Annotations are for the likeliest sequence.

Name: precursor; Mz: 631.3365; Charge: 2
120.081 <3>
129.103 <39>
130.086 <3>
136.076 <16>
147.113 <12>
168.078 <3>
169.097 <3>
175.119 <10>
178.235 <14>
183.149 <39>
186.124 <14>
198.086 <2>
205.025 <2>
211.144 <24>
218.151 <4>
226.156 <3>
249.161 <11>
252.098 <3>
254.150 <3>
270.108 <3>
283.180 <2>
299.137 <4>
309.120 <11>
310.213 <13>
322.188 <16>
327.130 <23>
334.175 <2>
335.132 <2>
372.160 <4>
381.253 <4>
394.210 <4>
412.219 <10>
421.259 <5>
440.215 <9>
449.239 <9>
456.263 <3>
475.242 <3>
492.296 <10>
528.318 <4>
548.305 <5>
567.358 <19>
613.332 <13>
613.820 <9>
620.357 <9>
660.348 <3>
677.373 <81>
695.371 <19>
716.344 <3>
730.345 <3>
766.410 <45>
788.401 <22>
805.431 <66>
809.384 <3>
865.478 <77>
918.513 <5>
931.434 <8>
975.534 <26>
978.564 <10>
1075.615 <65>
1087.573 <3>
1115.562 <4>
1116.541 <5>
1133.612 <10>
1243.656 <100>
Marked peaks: y_1 +R = 175.12 | y_2 +F = 322.19 | y_3 +V = 421.26 | y_4 +A = 492.30 | y_5 +Q = 620.36 | y_6 +G = 677.37 | y_7 +Q = 805.43 | y_8 +L = 918.51 | y_9 +G = 975.53 | y_11 +GT = 1133.61 | b_11 = 1087.57 | y_6-NH3 = 660.35 | y_7-NH3 = 788.40 | b_2-H2O = 168.08 | b_3-NH3 = 270.11 | b_4-NH3 = 327.13 | b_5-NH3 = 440.22 | imm. F = 120.08
Top candidate: QGTGLQGQAVFR - 99%
Calculated mass: 1260.6575 Da; Explained intensity: 32%; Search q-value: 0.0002

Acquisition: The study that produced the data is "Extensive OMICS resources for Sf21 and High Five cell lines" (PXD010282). The study's record names Spodoptera frugiperda and Trichoplusia ni. For digestion, trypsin was used. The peak lists were processed by MaxQuant, which moves fragments of known charge to their 1+ m/z.